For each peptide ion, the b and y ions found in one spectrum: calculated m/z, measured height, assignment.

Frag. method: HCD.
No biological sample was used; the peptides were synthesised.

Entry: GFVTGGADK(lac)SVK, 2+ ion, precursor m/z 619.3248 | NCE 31
147.1128;211 <y1>
205.0972;999 <b2>
246.1812;48 <y2>
304.1656;312 <b3>
333.2133;141 <y3>
360.2003;8 <y6^2>
388.7111;23 <y7^2>
405.2133;142 <b4>
417.2218;38 <y8^2>
462.2347;49 <b5>
467.7456;78 <y9^2>
517.2798;5 <y10^2>
533.3293;220 <y4>
546.2720;9 <b11^2>
648.3563;108 <y5>
705.3203;2 <b8>
719.3934;48 <y6>
776.4149;258 <y7>
833.4363;962 <y8>
934.4840;992 <y9>
992.4683;4 <b10>
1033.5524;122 <y10>

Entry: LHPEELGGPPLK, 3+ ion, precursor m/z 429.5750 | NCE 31
147.1128;393 <y1>
227.6548;125 <y4^2>
251.1503;409 <b2>
260.1969;80 <y2>
284.6763;53 <y6^2>
303.6477;17 <b5^2>
341.2183;31 <y7^2>
348.2030;40 <b3>
357.2496;193 <y3>
360.1898;13 <b6^2>
417.2112;27 <b8^2>
454.3024;362 <y4>
470.2609;11 <y9^2>
477.2456;77 <b4>
511.3239;152 <y5>
568.3453;999 <y6>
587.3168;38 <y11^2>
606.2882;506 <b5>
681.4294;96 <y7>
719.3723;39 <b6>
776.3937;11 <b7>
810.4720;8 <y8>
833.4152;46 <b8>
939.5146;17 <y9>

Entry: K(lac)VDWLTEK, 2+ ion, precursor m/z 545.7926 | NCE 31
147.1128;164 <y1>
276.1554;118 <y2>
300.1918;192 <b2>
377.2031;343 <y3>
415.2187;247 <b3>
490.2871;119 <y4>
601.2980;35 <b4>
676.3665;238 <y5>
714.3821;15 <b5>
791.3934;999 <y6>
815.4298;4 <b6>
890.4618;264 <y7>
944.4724;4 <b7>

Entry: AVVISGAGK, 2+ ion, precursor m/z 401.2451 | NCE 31
147.1128;28 <y1>
171.1128;536 <b2>
204.1343;109 <y2>
266.6581;6 <y6^2>
270.1812;148 <b3>
275.1714;42 <y3>
316.1923;38 <y7^2>
332.1928;134 <y4>
383.2653;2 <b4>
419.2249;540 <y5>
532.3090;526 <y6>
631.3774;999 <y7>
730.4457;18 <y8>

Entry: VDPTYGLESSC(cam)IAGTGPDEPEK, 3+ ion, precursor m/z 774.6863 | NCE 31
147.1128;258 <y1>
187.1077;180 <y3^2>
215.1026;261 <b2>
276.1554;62 <y2>
312.1554;147 <b3>
357.6689;181 <y6^2>
373.2082;999 <y3>
386.1796;60 <y7^2>
413.2031;100 <b4>
436.7034;63 <y8^2>
502.2508;288 <y4>
576.2664;209 <b5>
633.2878;118 <b6>
637.2901;37 <y12^2>
714.3304;540 <y6>
724.3221;16 <y14^2>
746.3719;210 <b7>
771.3519;860 <y7>
845.3854;28 <y16^2>
872.3996;320 <y8>
875.4146;224 <b8>
929.4211;843 <y9>
962.4465;91 <b9>
1000.4582;688 <y10>
1049.4786;44 <b10>
1113.5422;84 <y11>
1209.5093;34 <b11>
1273.5729;39 <y12>
1322.5933;51 <b12>
1447.6370;8 <y14>
1450.6519;38 <b14>

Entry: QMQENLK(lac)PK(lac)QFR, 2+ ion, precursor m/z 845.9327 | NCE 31
175.1190;390 <y1>
260.1064;65 <b2>
322.1874;92 <y2>
388.1649;97 <b3>
450.2459;117 <y3>
474.2691;6 <y6^2>
517.2075;23 <b4>
621.3134;16 <b9^2>
631.2504;31 <b5>
650.3621;29 <y4>
685.3427;15 <b10^2>
716.3832;13 <y10^2>
744.3345;58 <b6>
747.4148;999 <y5>
947.5309;262 <y6>
1060.6150;115 <y7>
1174.6578;122 <y8>
1241.6195;7 <b9>
1303.7004;72 <y9>
1431.7590;58 <y10>
1562.7996;3 <y11>

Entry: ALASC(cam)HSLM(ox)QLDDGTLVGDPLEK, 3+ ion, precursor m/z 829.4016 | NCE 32
147.1128;414 <y1>
185.1284;592 <b2>
256.1656;209 <b3>
276.1554;254 <y2>
420.7053;21 <b8^2>
486.2922;999 <y4>
572.2982;50 <y11^2>
614.7943;40 <b11^2>
629.8117;10 <y12^2>
640.2872;55 <b6>
658.3406;588 <y6>
672.3077;64 <b12^2>
686.3538;60 <y13^2>
727.3192;5 <b7>
729.8212;12 <b13^2>
750.3831;47 <y14^2>
757.4091;511 <y7>
840.4033;64 <b8>
870.4931;153 <y8>
992.4882;12 <y18^2>
1028.5623;88 <y10>
1072.5035;65 <y19^2>
1116.0195;24 <y20^2>
1143.5892;67 <y11>
1258.6161;124 <y12>
1371.7002;5 <y13>
1458.6351;19 <b13>
1646.7942;12 <y15>

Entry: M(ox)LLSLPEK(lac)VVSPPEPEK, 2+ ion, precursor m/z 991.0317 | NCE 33
147.1128;79 <y1>
261.1267;527 <b2>
276.1554;18 <y2>
373.2082;232 <y3>
374.2108;620 <b3>
461.2428;147 <b4>
574.3269;21 <b5>
599.3035;45 <y5>
696.3563;999 <y6>
704.3719;48 <y12^2>
783.3883;304 <y7>
882.4567;141 <y8>
981.5251;112 <y9>
1181.6412;61 <y10>
1310.6838;30 <y11>
1407.7366;695 <y12>
1520.8207;57 <y13>
1607.8527;100 <y14>
1608.8553;95 <b14>
1720.9368;30 <y15>

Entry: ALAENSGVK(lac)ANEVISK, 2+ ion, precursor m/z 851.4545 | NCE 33
147.1128;135 <y1>
185.1284;999 <b2>
234.1448;689 <y2>
256.1656;513 <b3>
347.2289;388 <y3>
385.2082;118 <b4>
446.2973;276 <y4>
480.7717;39 <y8^2>
499.2511;40 <b5>
575.3399;133 <y5>
643.3046;30 <b7>
689.3828;334 <y6>
759.3939;20 <y14^2>
760.4199;686 <y7>
960.5360;895 <y8>
1059.6045;205 <y9>
1116.6259;597 <y10>
1203.6580;411 <y11>
1256.6117;27 <b12>
1317.7009;320 <y12>
1446.7434;144 <y13>
1517.7805;71 <y14>

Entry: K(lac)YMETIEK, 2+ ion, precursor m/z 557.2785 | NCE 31
147.1128;682 <y1>
276.1554;330 <y2>
364.1867;347 <b2>
389.2395;160 <y3>
419.7044;36 <b6^2>
457.2204;44 <y7^2>
490.2871;198 <y4>
495.2272;231 <b3>
619.3297;157 <y5>
624.2698;48 <b4>
725.3174;22 <b5>
750.3702;999 <y6>
838.4015;68 <b6>
913.4335;489 <y7>
967.4441;20 <b7>